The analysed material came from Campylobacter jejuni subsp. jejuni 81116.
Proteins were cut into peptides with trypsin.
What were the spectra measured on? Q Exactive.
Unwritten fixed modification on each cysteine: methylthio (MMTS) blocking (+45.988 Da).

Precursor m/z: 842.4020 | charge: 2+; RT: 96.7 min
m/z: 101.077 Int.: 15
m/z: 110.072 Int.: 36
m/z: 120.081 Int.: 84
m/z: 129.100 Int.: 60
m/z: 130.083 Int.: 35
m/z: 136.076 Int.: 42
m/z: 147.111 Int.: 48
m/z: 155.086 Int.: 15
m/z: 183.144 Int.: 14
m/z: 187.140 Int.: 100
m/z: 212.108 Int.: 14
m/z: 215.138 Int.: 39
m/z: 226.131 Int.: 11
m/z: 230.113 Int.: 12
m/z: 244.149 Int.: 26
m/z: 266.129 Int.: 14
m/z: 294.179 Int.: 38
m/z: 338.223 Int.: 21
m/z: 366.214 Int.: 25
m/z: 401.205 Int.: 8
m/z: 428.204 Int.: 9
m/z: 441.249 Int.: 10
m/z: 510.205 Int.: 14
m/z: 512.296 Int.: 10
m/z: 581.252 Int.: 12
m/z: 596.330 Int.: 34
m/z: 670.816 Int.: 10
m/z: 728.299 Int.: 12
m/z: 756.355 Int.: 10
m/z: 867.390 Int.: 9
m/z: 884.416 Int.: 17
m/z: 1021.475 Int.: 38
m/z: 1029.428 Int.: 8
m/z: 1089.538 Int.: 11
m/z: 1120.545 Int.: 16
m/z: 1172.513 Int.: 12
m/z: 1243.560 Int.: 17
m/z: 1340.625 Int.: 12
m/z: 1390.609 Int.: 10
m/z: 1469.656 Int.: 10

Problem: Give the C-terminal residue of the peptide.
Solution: It is lysine (K).

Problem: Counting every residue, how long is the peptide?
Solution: 14 residues long.

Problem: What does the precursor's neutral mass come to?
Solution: 1682.789 Da, calculated as (m/z − 1.00728) × 2.

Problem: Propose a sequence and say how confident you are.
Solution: TLEGYVHQEDAFFK
Estimated confidence: very high
Alternatives: none

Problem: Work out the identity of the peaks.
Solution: 110.072 immonium H, 120.081 immonium F, 129.100 y1-H2O, 136.076 immonium Y, 147.111 y1, 187.140 a2, 215.138 b2, 294.179 y2, 401.205 b4, 441.249 y3, 512.296 y4, 670.816 y11++, 756.355 y6, 867.390 y7-NH3, 884.416 y7, 1021.475 y8, 1120.545 y9, 1172.513 b10, 1243.560 b11, 1340.625 y11, 1390.609 b12, 1469.656 y12

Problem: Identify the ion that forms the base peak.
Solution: m/z 187.140 corresponds to a2, i.e. the first 2 residues (TL), charge 1+, minus CO.

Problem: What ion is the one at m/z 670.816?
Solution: The ion y11++ accounts for m/z 670.816: the last 11 residues (GYVHQEDAFFK), charge 2+.